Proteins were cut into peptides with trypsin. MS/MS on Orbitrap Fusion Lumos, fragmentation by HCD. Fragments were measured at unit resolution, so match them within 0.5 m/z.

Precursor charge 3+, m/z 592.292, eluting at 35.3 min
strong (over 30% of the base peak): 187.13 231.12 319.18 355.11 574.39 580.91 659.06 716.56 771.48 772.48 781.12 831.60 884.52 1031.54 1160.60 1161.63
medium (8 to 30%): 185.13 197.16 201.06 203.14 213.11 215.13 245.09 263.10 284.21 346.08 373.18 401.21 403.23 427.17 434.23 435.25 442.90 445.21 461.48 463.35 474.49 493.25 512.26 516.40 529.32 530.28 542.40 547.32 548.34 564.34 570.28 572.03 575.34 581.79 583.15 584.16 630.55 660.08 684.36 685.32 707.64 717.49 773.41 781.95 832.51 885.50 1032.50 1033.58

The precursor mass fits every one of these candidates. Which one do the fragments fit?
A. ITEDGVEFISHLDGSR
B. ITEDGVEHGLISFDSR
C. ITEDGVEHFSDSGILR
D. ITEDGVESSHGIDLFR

A fits best.

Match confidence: secure, 99%
Peak identities: [(319.18, "y3"), (434.23, "y4"), (547.32, "y5"), (684.36, "y6"), (771.48, "y7"), (884.52, "y8"), (442.90, "y8(2+)"), (1031.54, "y9"), (1160.60, "y10"), (580.91, "y10(2+)"), (630.55, "y11(2+)"), (659.06, "y12(2+)"), (716.56, "y13(2+)"), (781.12, "y14(2+)"), (831.60, "y15(2+)"), (215.13, "b2"), (529.32, "y5-H2O"), (197.16, "b2-H2O"), (187.13, "a2"), (516.40, "y9(2+) or b5"), (685.32, "y6 M+1"), (772.48, "y7 M+1"), (885.50, "y8 M+1"), (1032.50, "y9 M+1"), (1161.63, "y10 M+1")]